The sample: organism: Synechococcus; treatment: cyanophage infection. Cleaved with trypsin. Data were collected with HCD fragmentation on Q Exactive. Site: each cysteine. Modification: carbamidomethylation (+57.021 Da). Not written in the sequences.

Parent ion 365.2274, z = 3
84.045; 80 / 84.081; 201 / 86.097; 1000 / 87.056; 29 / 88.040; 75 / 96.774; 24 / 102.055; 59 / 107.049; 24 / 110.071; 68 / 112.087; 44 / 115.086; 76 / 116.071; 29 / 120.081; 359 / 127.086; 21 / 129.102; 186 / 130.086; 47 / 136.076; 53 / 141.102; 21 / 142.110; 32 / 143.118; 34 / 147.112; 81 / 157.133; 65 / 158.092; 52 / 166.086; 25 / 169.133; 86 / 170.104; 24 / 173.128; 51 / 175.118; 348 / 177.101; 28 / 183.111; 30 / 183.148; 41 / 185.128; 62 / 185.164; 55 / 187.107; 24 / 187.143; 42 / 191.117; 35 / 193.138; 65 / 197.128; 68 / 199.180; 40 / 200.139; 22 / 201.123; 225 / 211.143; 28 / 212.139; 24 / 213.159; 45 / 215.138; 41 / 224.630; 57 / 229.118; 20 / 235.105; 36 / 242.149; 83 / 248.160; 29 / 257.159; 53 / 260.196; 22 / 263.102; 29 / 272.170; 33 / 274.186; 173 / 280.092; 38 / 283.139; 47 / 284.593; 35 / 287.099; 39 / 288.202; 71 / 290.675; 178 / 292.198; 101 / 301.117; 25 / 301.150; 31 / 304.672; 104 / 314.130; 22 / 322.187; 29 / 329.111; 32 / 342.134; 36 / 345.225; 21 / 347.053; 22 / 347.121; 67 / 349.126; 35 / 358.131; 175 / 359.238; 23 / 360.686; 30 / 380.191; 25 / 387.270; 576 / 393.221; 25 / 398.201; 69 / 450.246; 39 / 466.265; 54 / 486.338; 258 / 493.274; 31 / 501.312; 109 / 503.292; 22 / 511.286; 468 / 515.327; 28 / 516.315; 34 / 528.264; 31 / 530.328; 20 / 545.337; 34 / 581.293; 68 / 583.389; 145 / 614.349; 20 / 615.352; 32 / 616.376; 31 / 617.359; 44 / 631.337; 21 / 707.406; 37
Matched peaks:
175.118 y1 +R
274.186 y2 +V
387.270 y3 +I
486.338 y4 +V
583.389 y5 +P
292.198 y5++
301.150 b3 +DGK
398.201 b4 +P
511.286 b5 +L
304.672 b6++ +P
707.406 b7 +V
158.092 y1-NH3
257.159 y2-NH3
283.139 b3-H2O
380.191 b4-H2O
493.274 b5-H2O
88.040 a1
169.133 internal PV-CO
183.148 internal PL-CO
185.164 internal VI-CO
197.128 internal PV
211.143 internal PL
213.159 internal VI
84.081 immonium K-NH3
86.097 immonium L/I
112.087 immonium R-NH3
Candidates:
1) DGKPLPVIVR [secure]
Mods: none | Chemical formula: C50H88N14O13 | Calculated mass: 1092.6655 Da | Mass error: -4.7 ppm | Share of listed intensity explained: 52% | Observed mass: 1092.660 Da | Residues the ladder does not order: D1-K3